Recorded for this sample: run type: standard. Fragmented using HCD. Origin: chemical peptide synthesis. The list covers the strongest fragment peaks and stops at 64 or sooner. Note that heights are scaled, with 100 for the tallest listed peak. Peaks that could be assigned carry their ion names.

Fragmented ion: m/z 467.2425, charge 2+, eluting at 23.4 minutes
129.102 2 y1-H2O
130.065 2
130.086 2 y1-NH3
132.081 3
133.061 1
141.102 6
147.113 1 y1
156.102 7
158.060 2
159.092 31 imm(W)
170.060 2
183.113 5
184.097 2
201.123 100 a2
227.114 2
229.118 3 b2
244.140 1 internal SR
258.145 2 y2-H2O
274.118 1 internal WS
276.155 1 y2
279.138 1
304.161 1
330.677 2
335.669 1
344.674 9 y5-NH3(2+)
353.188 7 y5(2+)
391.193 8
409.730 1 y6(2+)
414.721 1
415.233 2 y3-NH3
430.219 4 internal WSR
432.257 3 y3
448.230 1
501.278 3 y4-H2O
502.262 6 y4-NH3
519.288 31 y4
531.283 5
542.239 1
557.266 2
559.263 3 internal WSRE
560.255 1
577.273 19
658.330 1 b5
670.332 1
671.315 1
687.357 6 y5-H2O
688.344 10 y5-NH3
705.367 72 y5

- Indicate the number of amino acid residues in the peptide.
  It contains 7 residues.

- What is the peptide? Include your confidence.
  DIWSREK
Match probability: 99%
Next best: n/a

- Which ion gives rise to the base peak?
  m/z 201.123 is assigned as a2, that is, the first 2 residues (DI), charge 1+, minus CO.

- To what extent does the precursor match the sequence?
  The calculated m/z is 467.2431, so the error is -1.2 ppm.